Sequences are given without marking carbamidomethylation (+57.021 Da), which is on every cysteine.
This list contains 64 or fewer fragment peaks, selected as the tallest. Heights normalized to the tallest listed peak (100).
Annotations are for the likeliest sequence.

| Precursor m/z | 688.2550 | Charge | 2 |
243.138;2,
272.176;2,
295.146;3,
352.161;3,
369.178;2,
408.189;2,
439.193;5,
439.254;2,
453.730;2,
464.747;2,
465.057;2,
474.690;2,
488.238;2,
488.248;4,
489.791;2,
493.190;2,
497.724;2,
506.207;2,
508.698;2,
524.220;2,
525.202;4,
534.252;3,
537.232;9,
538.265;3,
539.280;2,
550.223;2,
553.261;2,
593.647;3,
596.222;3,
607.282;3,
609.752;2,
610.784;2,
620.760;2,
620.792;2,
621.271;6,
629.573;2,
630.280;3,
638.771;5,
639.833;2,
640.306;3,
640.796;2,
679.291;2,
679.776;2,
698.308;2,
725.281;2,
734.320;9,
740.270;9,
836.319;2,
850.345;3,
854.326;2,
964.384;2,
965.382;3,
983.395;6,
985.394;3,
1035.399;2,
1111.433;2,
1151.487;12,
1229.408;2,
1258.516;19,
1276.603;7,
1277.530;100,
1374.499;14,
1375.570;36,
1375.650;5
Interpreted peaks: y11 at 1151.49 | y6 at 740.27 | y9 at 983.40 | b6-98 at 439.19 | b5-98 at 352.16 | b7-98 at 538.27 | y9-18 at 965.38 | b12 at 1229.41
Putative peptide: GS[Phospho]PAGSVGCCSEK (fairly confident)
Modified residues: phosphorylation on S2
Calculated monoisotopic mass: 1374.4945 Da
Precursor mass error: +0.7 ppm
Precursor neutral mass: 1374.495 Da
Order not shown by the fragments: G1-S2, P3-A4, G5-V7, G8-E12

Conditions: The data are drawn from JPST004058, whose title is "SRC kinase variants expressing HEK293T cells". This sample is of Homo sapiens origin. Recorded for this sample: strain: HEK293T; material: cell lysate; extract: TiO2 phosphopeptide enrichment; genotype: GFP only (control). Proteins were digested with trypsin.